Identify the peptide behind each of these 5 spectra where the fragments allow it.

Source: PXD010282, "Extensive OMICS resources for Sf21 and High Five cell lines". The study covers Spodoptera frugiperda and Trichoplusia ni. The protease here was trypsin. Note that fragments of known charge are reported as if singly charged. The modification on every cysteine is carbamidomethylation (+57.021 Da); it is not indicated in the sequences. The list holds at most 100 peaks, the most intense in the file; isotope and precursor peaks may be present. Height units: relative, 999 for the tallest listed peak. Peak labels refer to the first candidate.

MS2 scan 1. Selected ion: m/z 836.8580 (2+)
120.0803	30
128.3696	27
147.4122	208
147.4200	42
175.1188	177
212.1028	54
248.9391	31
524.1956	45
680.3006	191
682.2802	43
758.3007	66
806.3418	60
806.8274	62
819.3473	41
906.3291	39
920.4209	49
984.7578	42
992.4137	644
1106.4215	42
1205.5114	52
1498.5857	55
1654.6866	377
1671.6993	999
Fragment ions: none
Best match: unknown

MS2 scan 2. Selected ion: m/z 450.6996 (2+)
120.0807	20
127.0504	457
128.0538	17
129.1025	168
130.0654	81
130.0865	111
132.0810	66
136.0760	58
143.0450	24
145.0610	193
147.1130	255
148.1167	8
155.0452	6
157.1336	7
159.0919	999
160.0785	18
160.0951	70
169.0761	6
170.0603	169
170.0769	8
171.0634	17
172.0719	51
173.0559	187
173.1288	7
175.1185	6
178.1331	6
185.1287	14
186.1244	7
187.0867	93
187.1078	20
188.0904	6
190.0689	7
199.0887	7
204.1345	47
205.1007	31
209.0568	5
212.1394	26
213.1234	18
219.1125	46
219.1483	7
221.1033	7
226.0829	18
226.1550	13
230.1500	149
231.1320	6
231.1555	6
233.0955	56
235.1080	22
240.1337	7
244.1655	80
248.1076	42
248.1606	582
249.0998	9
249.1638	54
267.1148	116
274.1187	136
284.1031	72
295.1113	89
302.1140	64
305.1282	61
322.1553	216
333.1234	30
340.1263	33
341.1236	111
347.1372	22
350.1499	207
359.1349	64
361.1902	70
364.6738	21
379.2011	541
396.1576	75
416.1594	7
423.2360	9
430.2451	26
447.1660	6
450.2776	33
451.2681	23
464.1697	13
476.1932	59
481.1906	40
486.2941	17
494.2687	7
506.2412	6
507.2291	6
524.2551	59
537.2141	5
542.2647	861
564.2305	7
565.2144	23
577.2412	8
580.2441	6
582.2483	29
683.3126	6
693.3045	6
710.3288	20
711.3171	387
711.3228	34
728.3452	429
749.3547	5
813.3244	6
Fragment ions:
147.1130: y1+ +K
248.1606: y2+ +T
379.2011: y3+ +M
542.2647: y4+ +Y
728.3452: y5+ +W
364.6738: y5++
173.0559: b2+ +GD
359.1349: b3+ +W
129.1025: y1-H2O+
130.0865: y1-NH3+
230.1500: y2-H2O+
231.1320: y2-NH3+
361.1902: y3-H2O+
524.2551: y4-H2O+
710.3288: y5-H2O+
711.3171: y5-NH3+
155.0452: b2-H2O+
341.1236: b3-H2O+
145.0610: a2+
205.1007: int. MT-CO
233.0955: int. MT
267.1148: int. YM-CO
274.1187: int. DW-CO
295.1113: int. YM
302.1140: int. DW
322.1553: int. WY-CO
350.1499: int. WY
396.1576: int. YMT
481.1906: int. WYM
136.0760: Imm-Y
159.0919: Imm-W
148.1167: y1+ 13C
160.0951: Imm-W 13C
231.1555: y2-H2O+ 13C
249.1638: y2+ 13C
Best match: GDWYMTK
Confidence in the match: 0.80
Alternative assignments: n/a

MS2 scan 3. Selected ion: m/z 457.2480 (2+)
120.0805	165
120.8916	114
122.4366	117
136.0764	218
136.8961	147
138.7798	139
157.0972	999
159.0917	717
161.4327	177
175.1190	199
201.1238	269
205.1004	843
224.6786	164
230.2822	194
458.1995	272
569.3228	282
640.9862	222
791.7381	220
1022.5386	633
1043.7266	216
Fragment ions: none
Best match: no reliable match

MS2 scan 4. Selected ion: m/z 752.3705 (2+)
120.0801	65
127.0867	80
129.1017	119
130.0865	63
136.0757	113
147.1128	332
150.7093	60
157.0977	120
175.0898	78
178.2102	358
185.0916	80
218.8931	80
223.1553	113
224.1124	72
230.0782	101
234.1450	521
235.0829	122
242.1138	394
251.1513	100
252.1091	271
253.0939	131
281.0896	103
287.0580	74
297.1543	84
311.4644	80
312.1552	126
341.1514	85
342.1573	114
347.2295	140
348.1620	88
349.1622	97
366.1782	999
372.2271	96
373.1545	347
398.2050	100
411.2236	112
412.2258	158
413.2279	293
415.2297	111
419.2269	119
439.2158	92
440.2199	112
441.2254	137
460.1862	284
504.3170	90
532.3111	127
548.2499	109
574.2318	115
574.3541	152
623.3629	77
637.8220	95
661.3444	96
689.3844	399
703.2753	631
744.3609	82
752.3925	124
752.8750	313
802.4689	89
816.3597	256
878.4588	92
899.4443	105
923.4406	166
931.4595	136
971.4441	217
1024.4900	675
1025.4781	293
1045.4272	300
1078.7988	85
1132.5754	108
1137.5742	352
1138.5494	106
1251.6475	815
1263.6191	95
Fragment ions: none
Best match: unidentified

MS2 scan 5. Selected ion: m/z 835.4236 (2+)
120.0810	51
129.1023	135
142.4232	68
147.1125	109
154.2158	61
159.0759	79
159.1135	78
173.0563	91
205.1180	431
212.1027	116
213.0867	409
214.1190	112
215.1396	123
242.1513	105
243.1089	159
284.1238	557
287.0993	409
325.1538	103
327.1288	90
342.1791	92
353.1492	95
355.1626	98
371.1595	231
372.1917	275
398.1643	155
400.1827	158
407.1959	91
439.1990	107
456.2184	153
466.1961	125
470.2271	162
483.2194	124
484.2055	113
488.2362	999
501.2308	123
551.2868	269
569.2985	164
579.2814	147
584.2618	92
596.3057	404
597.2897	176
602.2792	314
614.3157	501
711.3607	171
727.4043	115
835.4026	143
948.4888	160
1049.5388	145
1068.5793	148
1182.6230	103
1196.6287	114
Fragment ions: none
Best match: no reliable match